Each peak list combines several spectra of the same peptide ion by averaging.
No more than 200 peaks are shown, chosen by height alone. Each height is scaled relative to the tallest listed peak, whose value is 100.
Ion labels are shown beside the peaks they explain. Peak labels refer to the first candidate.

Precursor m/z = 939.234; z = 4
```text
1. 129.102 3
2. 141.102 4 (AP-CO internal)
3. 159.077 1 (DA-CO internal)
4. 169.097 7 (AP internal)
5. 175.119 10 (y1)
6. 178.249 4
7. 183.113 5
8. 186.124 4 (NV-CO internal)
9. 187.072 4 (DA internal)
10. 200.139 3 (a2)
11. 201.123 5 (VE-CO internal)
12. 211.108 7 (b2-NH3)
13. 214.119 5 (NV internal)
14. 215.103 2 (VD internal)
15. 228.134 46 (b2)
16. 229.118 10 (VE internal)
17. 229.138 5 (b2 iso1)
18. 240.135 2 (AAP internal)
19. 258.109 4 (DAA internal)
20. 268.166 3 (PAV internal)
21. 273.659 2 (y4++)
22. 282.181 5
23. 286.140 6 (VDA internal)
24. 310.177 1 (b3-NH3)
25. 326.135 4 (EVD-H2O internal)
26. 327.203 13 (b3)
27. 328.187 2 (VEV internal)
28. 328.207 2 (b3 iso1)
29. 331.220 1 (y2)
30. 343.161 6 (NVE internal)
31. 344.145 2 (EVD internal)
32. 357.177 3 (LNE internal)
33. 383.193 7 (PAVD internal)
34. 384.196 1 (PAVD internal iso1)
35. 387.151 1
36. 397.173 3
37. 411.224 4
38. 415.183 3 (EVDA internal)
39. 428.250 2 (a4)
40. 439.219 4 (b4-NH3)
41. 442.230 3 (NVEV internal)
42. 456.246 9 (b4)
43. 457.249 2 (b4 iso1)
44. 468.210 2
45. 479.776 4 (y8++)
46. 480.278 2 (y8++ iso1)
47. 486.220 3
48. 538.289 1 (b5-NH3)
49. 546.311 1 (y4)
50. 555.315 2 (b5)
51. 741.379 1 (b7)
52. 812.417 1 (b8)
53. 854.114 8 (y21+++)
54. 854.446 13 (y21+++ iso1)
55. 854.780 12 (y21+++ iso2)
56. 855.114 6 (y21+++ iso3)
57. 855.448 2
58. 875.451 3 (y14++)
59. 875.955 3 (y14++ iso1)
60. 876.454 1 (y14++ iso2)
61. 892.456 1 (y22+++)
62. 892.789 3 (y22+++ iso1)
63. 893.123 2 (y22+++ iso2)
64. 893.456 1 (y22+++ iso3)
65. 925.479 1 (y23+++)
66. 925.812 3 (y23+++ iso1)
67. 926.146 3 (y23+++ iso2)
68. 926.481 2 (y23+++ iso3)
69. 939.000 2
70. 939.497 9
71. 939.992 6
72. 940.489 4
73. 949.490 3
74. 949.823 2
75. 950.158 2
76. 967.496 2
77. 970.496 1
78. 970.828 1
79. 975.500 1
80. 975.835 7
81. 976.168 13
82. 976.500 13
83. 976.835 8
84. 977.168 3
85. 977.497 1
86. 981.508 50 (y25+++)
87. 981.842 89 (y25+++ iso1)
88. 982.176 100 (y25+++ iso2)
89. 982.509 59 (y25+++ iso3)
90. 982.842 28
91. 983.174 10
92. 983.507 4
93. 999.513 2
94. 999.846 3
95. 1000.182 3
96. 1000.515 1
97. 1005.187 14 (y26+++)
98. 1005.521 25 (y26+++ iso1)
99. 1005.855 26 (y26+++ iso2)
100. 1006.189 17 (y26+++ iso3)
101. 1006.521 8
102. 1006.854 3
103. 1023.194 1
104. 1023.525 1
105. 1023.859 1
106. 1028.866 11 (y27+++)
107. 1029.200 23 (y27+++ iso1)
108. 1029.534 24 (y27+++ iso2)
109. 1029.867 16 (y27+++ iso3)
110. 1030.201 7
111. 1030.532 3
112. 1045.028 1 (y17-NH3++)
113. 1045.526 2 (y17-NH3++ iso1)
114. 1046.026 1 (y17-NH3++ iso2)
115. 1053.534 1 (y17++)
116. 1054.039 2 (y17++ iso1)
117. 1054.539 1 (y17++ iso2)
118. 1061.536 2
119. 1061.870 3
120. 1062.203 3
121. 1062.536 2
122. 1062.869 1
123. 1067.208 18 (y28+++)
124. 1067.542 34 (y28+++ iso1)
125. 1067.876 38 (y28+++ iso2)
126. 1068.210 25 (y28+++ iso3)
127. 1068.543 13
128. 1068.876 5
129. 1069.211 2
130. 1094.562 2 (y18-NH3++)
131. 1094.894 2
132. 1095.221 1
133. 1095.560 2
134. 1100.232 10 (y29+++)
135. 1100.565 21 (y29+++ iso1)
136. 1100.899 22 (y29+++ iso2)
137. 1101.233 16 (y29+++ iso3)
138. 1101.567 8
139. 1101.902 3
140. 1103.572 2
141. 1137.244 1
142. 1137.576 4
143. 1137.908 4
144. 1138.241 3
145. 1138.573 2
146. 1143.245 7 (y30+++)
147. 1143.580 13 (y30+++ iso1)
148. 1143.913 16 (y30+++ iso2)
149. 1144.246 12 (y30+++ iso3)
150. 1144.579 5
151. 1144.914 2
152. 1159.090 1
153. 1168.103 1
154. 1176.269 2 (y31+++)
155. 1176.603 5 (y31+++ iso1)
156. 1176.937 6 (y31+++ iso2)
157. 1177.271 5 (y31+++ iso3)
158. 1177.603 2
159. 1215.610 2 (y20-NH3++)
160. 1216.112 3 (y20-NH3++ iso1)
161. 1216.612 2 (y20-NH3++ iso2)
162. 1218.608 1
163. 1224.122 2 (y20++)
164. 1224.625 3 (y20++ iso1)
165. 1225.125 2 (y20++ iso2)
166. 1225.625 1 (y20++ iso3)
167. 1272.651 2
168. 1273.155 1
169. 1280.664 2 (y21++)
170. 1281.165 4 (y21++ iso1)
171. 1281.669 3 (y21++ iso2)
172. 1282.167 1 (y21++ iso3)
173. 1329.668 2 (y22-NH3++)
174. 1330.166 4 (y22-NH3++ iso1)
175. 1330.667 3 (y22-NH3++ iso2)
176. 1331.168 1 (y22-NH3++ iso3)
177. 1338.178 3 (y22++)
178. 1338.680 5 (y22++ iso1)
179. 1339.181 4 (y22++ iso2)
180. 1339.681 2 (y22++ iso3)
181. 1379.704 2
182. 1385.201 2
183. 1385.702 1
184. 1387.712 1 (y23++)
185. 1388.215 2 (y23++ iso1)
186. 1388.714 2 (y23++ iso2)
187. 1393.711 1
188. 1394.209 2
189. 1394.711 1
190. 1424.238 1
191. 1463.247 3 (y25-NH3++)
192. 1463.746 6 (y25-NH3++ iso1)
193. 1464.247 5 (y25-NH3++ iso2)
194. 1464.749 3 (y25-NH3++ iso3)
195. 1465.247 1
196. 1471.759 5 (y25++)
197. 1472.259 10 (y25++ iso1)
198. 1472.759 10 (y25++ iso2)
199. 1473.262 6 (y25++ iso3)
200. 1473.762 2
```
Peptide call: LNVEVDAAPAVDLNQVLNETRNQYEALVETNRR - 99%
Explained intensity: 80%
Cleavages seen: 17 of 32
Species: Homo sapiens

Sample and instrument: Sample species: Homo sapiens. Tandem mass spectra were obtained by HCD.